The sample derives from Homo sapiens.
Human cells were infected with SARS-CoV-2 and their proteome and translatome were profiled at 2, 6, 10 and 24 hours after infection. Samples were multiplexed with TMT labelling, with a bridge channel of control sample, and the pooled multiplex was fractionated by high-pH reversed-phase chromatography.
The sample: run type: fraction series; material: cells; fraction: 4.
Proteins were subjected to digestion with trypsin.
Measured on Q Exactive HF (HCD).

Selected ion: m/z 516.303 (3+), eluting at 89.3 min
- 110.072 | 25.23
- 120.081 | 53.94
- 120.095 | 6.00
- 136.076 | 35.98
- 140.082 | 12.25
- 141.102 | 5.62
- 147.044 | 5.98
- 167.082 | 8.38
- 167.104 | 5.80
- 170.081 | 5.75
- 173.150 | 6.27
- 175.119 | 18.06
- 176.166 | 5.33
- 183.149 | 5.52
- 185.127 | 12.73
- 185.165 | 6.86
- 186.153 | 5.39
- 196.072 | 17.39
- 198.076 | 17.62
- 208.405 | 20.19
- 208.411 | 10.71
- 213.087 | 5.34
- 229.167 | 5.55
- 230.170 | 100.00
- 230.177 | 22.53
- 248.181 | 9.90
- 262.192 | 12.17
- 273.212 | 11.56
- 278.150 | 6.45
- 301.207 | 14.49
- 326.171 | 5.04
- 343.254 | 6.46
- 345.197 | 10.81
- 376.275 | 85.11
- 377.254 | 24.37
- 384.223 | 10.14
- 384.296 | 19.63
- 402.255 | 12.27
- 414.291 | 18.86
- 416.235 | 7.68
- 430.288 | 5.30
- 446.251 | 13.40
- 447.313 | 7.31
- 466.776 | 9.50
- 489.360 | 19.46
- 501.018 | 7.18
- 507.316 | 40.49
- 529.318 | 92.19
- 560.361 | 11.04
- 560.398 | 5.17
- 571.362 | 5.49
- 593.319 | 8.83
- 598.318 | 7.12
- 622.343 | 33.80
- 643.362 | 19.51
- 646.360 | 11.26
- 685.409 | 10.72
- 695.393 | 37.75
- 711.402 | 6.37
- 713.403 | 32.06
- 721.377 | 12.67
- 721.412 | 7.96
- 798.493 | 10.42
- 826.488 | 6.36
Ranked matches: {"[TMT6plex]-AIDPSLVDMK[TMT6plex]": "99%"}
Elemental formula: C63[13C]8H121N13[15N]2O20S | Theoretical neutral mass: 1545.8842 Da | Intensity explained: 47% | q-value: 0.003 | Source protein: Calmin (CLMN, Q96JQ2) | Protein positions: 227-236 | Taxon: Homo sapiens | Observed mass: 1545.887 Da | Stretches of unproven order: P4-S5
Marked peaks: 376.28 y1+; 507.32 y2+; 622.34 y3+; 721.41 y4+; 416.24 y9+++; 301.21 b1+; 414.29 b2+; 529.32 b3+; 713.40 b5+; 826.49 b6+; 695.39 b5-H2O+; 273.21 a1+; 685.41 a5+; 798.49 a6+; 326.17 int. IDP; 230.17 cleaved tag